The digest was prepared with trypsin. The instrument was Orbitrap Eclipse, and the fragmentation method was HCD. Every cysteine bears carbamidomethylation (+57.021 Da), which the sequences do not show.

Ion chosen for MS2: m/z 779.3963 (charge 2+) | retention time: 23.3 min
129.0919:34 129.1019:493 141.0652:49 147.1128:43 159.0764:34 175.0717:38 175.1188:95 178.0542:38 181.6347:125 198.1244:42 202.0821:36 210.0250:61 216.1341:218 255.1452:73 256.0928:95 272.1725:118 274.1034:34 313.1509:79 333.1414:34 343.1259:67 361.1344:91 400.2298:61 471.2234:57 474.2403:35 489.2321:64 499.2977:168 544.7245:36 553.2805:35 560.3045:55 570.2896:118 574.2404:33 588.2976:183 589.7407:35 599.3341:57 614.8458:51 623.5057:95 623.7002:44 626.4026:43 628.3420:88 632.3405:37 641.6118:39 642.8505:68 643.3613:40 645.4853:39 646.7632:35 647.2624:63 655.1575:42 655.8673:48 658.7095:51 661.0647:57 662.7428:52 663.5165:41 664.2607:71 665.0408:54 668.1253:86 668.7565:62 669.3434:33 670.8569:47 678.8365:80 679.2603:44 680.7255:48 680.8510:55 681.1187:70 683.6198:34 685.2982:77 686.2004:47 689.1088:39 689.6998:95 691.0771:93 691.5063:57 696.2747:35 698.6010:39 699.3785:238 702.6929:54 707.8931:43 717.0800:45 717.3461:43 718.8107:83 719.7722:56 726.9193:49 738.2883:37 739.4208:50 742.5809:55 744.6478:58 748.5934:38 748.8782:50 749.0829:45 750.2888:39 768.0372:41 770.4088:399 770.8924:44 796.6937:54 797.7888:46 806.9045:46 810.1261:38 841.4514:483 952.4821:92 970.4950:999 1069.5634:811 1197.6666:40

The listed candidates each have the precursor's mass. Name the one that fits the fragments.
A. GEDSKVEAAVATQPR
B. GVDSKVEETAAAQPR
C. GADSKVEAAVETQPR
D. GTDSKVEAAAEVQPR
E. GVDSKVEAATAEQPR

D, which is GTDSKVEAAAEVQPR. Series b and y, matched ions: 3 for A, 3 for B, 3 for C, 19 for D and 3 for E.

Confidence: confident
Assignments: y1+ = 175.1188 | y2+ = 272.1725 | y3+ = 400.2298 | y4+ = 499.2977 | y5+ = 628.3420 | y6+ = 699.3785 | y7+ = 770.4088 | y8+ = 841.4514 | y9+ = 970.4950 | y10+ = 1069.5634 | y11+ = 1197.6666 | y11++ = 599.3341 | y12++ = 642.8505 | b2+ = 159.0764 | b3+ = 274.1034 | b4+ = 361.1344 | b5+ = 489.2321 | b6+ = 588.2976 | b7+ = 717.3461 | y2-NH3+ = 255.1452 | y9-H2O+ = 952.4821 | b2-H2O+ = 141.0652 | b3-H2O+ = 256.0928 | b4-H2O+ = 343.1259 | b5-H2O+ = 471.2234 | b6-H2O+ = 570.2896 | a4+ = 333.1414 | a6+ = 560.3045 | p-NH3++ = 770.8924 | internal-SK-H2O = 198.1244 | internal-SK = 216.1341